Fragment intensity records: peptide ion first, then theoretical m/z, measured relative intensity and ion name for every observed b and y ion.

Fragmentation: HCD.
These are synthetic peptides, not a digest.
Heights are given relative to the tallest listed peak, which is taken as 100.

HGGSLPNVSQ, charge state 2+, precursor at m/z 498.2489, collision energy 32
	[147.0764,71%] "y1+"
	[195.0876,7%] "b2+"
	[234.1084,100%] "y2+"
	[252.1091,4%] "b3+"
	[275.1426,12%] "b6++"
	[332.1641,9%] "b7++"
	[333.1768,3%] "y3+"
	[339.1411,12%] "b4+"
	[381.6983,7%] "b8++"
	[425.2143,6%] "b9++"
	[447.2198,1%] "y4+"
	[452.2252,86%] "b5+"
	[544.2725,8%] "y5+"
	[549.2780,3%] "b6+"
	[663.3209,90%] "b7+"
	[744.3887,9%] "y7+"
	[762.3893,29%] "b8+"
	[849.4213,11%] "b9+"

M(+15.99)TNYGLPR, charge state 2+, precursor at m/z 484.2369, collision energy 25
	[175.1190,7%] "y1+"
	[249.0903,62%] "b2+"
	[272.1717,86%] "y2+"
	[303.1739,2%] "y5++"
	[360.1954,3%] "y6++"
	[363.1333,17%] "b3+"
	[385.2558,15%] "y3+"
	[410.7192,1%] "y7++"
	[442.2773,100%] "y4+"
	[526.1966,13%] "b4+"
	[583.2181,4%] "b5+"
	[605.3406,68%] "y5+"
	[696.3021,6%] "b6+"
	[719.3835,91%] "y6+"
	[820.4312,26%] "y7+"

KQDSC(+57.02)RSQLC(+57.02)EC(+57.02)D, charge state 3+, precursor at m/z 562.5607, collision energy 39
	[134.0448,97%] "y1+"
	[257.1608,12%] "b2+"
	[294.0754,81%] "y2+"
	[372.1878,14%] "b3+"
	[388.1794,5%] "b6++"
	[423.1180,2%] "y3+"
	[431.6954,15%] "b7++"
	[459.2198,2%] "b4+"
	[495.7247,100%] "b8++"
	[552.2667,86%] "b9++"
	[583.1487,2%] "y4+"
	[632.2820,42%] "b10++"
	[696.8033,28%] "b11++"
	[775.3516,5%] "b6+"
	[990.4421,15%] "b8+"
	[1103.5262,10%] "b9+"

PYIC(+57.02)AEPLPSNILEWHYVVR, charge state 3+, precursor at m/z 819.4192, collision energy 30
	[175.1190,17%] "y1+"
	[261.1234,79%] "b2+"
	[274.1874,8%] "y2+"
	[337.1927,7%] "y5++"
	[373.2558,6%] "y3+"
	[374.2074,23%] "b3+"
	[534.2381,12%] "b4+"
	[536.3191,11%] "y4+"
	[551.2957,11%] "y8++"
	[605.2752,8%] "b5+"
	[664.8591,7%] "y10++"
	[673.3780,18%] "y5+"
	[708.3751,6%] "y11++"
	[734.3178,35%] "b6+"
	[756.9016,100%] "y12++"
	[813.4435,12%] "y13++"
	[859.4573,28%] "y6+"
	[861.9699,81%] "y14++"
	[926.4912,9%] "y15++"
	[944.4546,32%] "b8+"
	[962.0098,10%] "y16++"
	[988.4999,44%] "y7+"
	[1042.0251,22%] "y17++"
	[1098.5671,13%] "y18++"
	[1101.5840,36%] "y8+"
	[1328.7109,14%] "y10+"
	[1355.6664,8%] "b12+"
	[1415.7430,8%] "y11+"
	[1512.7958,34%] "y12+"
	[1722.9326,8%] "y14+"

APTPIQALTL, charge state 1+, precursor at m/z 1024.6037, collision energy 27
	[169.0972,3%] "b2+"
	[233.1496,2%] "y2+"
	[270.1448,10%] "b3+"
	[367.1976,6%] "b4+"
	[480.2816,29%] "b5+"
	[545.3293,16%] "y5+"
	[608.3402,58%] "b6+"
	[679.3774,69%] "b7+"
	[755.4662,75%] "y7+"
	[792.4614,100%] "b8+"
	[856.5139,9%] "y8+"
	[893.5091,40%] "b9+"
	[953.5666,5%] "y9+"